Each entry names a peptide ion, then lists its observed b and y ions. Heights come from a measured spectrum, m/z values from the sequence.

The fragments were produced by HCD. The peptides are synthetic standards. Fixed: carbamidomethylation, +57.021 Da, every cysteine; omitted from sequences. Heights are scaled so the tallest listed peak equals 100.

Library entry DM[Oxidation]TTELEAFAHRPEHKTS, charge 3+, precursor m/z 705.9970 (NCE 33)
m/z 263.070; I 100.0; ann b_2
m/z 927.461; I 92.0; ann y_16^2+
m/z 876.937; I 87.0; ann y_15^2+
m/z 761.892; I 59.0; ann y_13^2+
m/z 826.413; I 57.0; ann y_14^2+
m/z 705.350; I 42.0; ann y_12^2+
m/z 640.828; I 30.0; ann y_11^2+
m/z 335.193; I 29.0; ann y_3
m/z 698.347; I 28.0; ann y_6
m/z 364.117; I 20.0; ann b_3
m/z 472.251; I 20.0; ann y_4
m/z 854.448; I 20.0; ann y_7
m/z 1062.544; I 20.0; ann y_9
m/z 106.050; I 19.0; ann y_1
m/z 991.507; I 19.0; ann y_8
m/z 207.098; I 16.0; ann y_2
m/z 1209.612; I 14.0; ann y_10
m/z 605.310; I 13.0; ann y_10^2+
m/z 496.257; I 11.0; ann y_8^2+
m/z 531.776; I 9.0; ann y_9^2+

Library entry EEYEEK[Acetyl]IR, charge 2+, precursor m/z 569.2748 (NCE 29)
m/z 587.351; I 100.0; ann y_4
m/z 716.394; I 85.0; ann y_5
m/z 879.457; I 83.0; ann y_6
m/z 458.309; I 39.0; ann y_3
m/z 288.203; I 31.0; ann y_2
m/z 259.092; I 30.0; ann b_2
m/z 175.119; I 29.0; ann y_1
m/z 440.232; I 22.0; ann y_6^2+
m/z 422.156; I 8.0; ann b_3
m/z 1008.500; I 4.0; ann y_7

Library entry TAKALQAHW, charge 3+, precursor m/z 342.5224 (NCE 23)
m/z 462.756; I 100.0; ann y_8^2+
m/z 427.238; I 49.0; ann y_7^2+
m/z 413.193; I 30.0; ann y_3
m/z 725.373; I 25.0; ann y_6
m/z 342.156; I 20.0; ann y_2
m/z 541.252; I 16.0; ann y_4
m/z 205.097; I 11.0; ann y_1
m/z 173.092; I 9.0; ann b_2
m/z 372.224; I 8.0; ann b_4
m/z 654.336; I 7.0; ann y_5
m/z 485.308; I 6.0; ann b_5
m/z 411.235; I 3.0; ann b_8^2+
m/z 243.158; I 2.0; ann b_5^2+
m/z 271.130; I 2.0; ann y_4^2+
m/z 301.187; I 2.0; ann b_3
m/z 307.187; I 2.0; ann b_6^2+
m/z 684.404; I 2.0; ann b_7

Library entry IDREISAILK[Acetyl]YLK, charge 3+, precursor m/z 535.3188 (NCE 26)
m/z 706.450; I 100.0; ann y_5
m/z 785.415; I 86.0; ann b_7
m/z 593.366; I 51.0; ann y_4
m/z 898.499; I 37.0; ann b_8
m/z 819.534; I 32.0; ann y_6
m/z 353.729; I 20.0; ann y_5^2+
m/z 745.932; I 17.0; ann y_12^2+
m/z 423.260; I 15.0; ann y_3
m/z 714.378; I 15.0; ann b_6
m/z 410.271; I 13.0; ann y_6^2+
m/z 890.571; I 12.0; ann y_7
m/z 147.113; I 11.0; ann y_1
m/z 627.346; I 11.0; ann b_5
m/z 393.211; I 9.0; ann b_7^2+
m/z 977.603; I 8.0; ann y_8
m/z 357.693; I 6.0; ann b_6^2+
m/z 260.197; I 5.0; ann y_2
m/z 514.262; I 4.0; ann b_4
m/z 688.419; I 4.0; ann y_11^2+
m/z 449.753; I 3.0; ann b_8^2+
m/z 591.348; I 3.0; ann b_10^2+
m/z 1011.583; I 3.0; ann b_9
m/z 672.880; I 2.0; ann b_11^2+
m/z 1181.689; I 2.0; ann b_10
m/z 314.177; I 1.0; ann b_5^2+
m/z 445.789; I 1.0; ann y_7^2+
m/z 506.295; I 1.0; ann b_9^2+
m/z 1344.752; I 1.0; ann b_11

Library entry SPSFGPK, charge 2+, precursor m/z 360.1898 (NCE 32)
m/z 535.287; I 100.0; ann y_5
m/z 316.674; I 84.0; ann y_6^2+
m/z 301.187; I 42.0; ann y_3
m/z 244.166; I 32.0; ann y_2
m/z 185.092; I 31.0; ann b_2
m/z 632.340; I 28.0; ann y_6
m/z 448.255; I 27.0; ann y_4
m/z 147.113; I 21.0; ann y_1

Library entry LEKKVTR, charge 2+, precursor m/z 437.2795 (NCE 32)
m/z 503.330; I 100.0; ann y_4
m/z 631.425; I 86.0; ann y_5
m/z 375.235; I 54.0; ann y_3
m/z 316.216; I 51.0; ann y_5^2+
m/z 760.468; I 29.0; ann y_6
m/z 175.119; I 25.0; ann y_1
m/z 243.134; I 17.0; ann b_2
m/z 276.167; I 14.0; ann y_2
m/z 380.737; I 13.0; ann y_6^2+
m/z 252.169; I 3.0; ann y_4^2+
m/z 371.229; I 2.0; ann b_3
m/z 598.392; I 2.0; ann b_5

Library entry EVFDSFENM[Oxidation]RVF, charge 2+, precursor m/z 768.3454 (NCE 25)
m/z 1160.504; I 100.0; ann y_9
m/z 811.377; I 99.0; ann y_6
m/z 1045.477; I 95.0; ann y_8
m/z 1307.573; I 87.0; ann y_10
m/z 229.118; I 84.0; ann b_2
m/z 654.290; I 79.0; ann y_10^2+
m/z 958.445; I 78.0; ann y_7
m/z 682.334; I 74.0; ann y_5
m/z 421.256; I 27.0; ann y_3
m/z 568.291; I 25.0; ann y_4
m/z 636.272; I 22.0; ann b_10^2+
m/z 685.806; I 18.0; ann b_11^2+
m/z 491.214; I 17.0; ann b_4
m/z 376.187; I 16.0; ann b_3
m/z 578.246; I 15.0; ann b_5
m/z 166.086; I 11.0; ann y_1
m/z 265.155; I 11.0; ann y_2
m/z 1271.536; I 9.0; ann b_10
m/z 854.357; I 8.0; ann b_7
m/z 523.242; I 7.0; ann y_8^2+
m/z 580.756; I 6.0; ann y_9^2+
m/z 725.314; I 5.0; ann b_6
m/z 1115.435; I 4.0; ann b_9
m/z 479.726; I 3.0; ann y_7^2+
m/z 703.824; I 3.0; ann y_11^2+

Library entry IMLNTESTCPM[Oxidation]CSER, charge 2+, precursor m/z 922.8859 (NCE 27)
m/z 795.312; I 100.0; ann y_6
m/z 1143.423; I 71.0; ann y_9
m/z 955.343; I 48.0; ann y_7
m/z 245.132; I 47.0; ann b_2
m/z 1056.391; I 35.0; ann y_8
m/z 1272.465; I 32.0; ann y_10
m/z 800.824; I 29.0; ann y_13^2+
m/z 1373.513; I 22.0; ann y_11
m/z 1487.556; I 14.0; ann y_12
m/z 358.216; I 13.0; ann b_3
m/z 551.224; I 12.0; ann y_4
m/z 391.194; I 11.0; ann y_3
m/z 472.259; I 10.0; ann b_4
m/z 573.307; I 9.0; ann b_5
m/z 702.349; I 9.0; ann b_6
m/z 175.119; I 7.0; ann y_1
m/z 744.282; I 7.0; ann y_12^2+
m/z 866.344; I 7.0; ann y_14^2+
m/z 1050.459; I 6.0; ann b_9
m/z 304.162; I 5.0; ann y_2
m/z 687.260; I 5.0; ann y_11^2+
m/z 1600.640; I 5.0; ann y_13
m/z 698.260; I 4.0; ann y_5
m/z 890.429; I 3.0; ann b_8

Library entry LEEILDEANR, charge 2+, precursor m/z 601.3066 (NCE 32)
m/z 243.134; I 100.0; ann b_2
m/z 717.353; I 81.0; ann y_6
m/z 372.177; I 67.0; ann b_3
m/z 604.269; I 61.0; ann y_5
m/z 959.479; I 52.0; ann y_8
m/z 489.242; I 41.0; ann y_4
m/z 830.437; I 33.0; ann y_7
m/z 360.199; I 18.0; ann y_3
m/z 485.261; I 10.0; ann b_4
m/z 1088.522; I 10.0; ann y_9
m/z 175.119; I 7.0; ann y_1
m/z 289.162; I 5.0; ann y_2
m/z 359.180; I 3.0; ann y_6^2+

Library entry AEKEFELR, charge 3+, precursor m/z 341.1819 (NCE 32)
m/z 288.203; I 100.0; ann y_2
m/z 693.357; I 79.0; ann y_5
m/z 564.314; I 62.0; ann y_4
m/z 175.119; I 55.0; ann y_1
m/z 417.246; I 37.0; ann y_3
m/z 458.225; I 10.0; ann b_4
m/z 201.087; I 5.0; ann b_2

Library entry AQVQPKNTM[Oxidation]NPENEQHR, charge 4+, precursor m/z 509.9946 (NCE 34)
m/z 200.103; I 100.0; ann b_2
m/z 683.322; I 81.0; ann y_5
m/z 805.871; I 71.0; ann y_13^2+
m/z 455.212; I 70.0; ann y_7^2+
m/z 909.417; I 55.0; ann y_7
m/z 175.119; I 24.0; ann y_1
m/z 569.279; I 24.0; ann y_4
m/z 812.365; I 22.0; ann y_6
m/z 440.236; I 20.0; ann y_3
m/z 537.583; I 19.0; ann y_13^3+
m/z 312.178; I 18.0; ann y_2
m/z 299.171; I 17.0; ann b_3
m/z 1023.460; I 13.0; ann y_8
m/z 512.234; I 10.0; ann y_8^2+
m/z 693.297; I 10.0; ann y_11^2+
m/z 757.344; I 10.0; ann y_12^2+
m/z 342.165; I 8.0; ann y_5^2+
m/z 524.283; I 6.0; ann b_5
m/z 406.686; I 5.0; ann y_6^2+
m/z 427.230; I 4.0; ann b_4
m/z 156.593; I 2.0; ann y_2^2+
m/z 220.622; I 2.0; ann y_3^2+
m/z 505.232; I 2.0; ann y_12^3+
m/z 585.751; I 2.0; ann y_9^2+
m/z 613.303; I 2.0; ann b_11^2+
m/z 799.367; I 2.0; ann b_14^2+
m/z 1170.496; I 2.0; ann y_9
m/z 1271.543; I 2.0; ann y_10
m/z 1385.586; I 2.0; ann y_11
m/z 303.811; I 1.0; ann y_7^3+
m/z 507.755; I 1.0; ann b_9^2+
m/z 564.777; I 1.0; ann b_10^2+
m/z 580.269; I 1.0; ann y_14^3+